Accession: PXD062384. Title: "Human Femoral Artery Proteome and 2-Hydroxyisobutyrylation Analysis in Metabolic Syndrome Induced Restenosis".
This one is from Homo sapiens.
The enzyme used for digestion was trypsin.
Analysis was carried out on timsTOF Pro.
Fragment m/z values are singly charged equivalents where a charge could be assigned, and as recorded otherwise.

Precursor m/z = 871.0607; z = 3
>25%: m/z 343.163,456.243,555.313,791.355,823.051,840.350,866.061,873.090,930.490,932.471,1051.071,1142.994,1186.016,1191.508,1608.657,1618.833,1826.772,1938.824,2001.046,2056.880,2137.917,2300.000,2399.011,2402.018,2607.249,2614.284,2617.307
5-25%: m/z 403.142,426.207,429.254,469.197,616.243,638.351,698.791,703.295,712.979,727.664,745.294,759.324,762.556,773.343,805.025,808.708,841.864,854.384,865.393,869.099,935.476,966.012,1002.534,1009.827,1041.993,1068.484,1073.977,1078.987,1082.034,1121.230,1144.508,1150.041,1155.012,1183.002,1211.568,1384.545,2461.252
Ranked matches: unassigned